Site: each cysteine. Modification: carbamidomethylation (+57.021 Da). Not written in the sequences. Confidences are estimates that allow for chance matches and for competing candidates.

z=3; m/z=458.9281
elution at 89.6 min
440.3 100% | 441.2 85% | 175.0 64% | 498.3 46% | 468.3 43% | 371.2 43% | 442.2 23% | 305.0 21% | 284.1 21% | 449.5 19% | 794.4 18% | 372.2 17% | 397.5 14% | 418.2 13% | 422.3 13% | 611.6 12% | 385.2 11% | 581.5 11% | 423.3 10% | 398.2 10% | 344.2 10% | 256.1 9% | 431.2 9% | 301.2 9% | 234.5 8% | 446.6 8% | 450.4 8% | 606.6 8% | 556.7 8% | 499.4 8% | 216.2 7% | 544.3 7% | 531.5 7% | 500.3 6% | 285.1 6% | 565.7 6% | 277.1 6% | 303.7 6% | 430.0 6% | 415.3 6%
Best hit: K[Label:13C(6)15N(2)]GDVVVGMLPWR[Label:13C(6)15N(4)]
ID confidence: 25%
Observed mass: 1373.762 Da
Peaks accounted for: 371.2 is y2, 468.3 is y3, 581.5 is y4, 385.2 is y6 2+, 606.6 is b6, 303.7 is b6 2+, 794.4 is b8, 398.2 is b8 2+

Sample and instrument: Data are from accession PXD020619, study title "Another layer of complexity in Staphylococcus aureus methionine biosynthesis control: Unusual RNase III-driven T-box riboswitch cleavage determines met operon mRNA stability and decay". Taxonomy: Staphylococcus aureus subsp. aureus str. Newman. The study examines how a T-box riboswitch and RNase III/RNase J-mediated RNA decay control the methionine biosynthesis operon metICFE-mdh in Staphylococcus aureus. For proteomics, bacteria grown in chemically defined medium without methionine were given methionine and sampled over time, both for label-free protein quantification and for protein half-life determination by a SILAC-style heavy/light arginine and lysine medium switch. Peptides were generated by digestion with trypsin. Fragmentation = CID. MS2 resolution: low (0.5 m/z tolerance).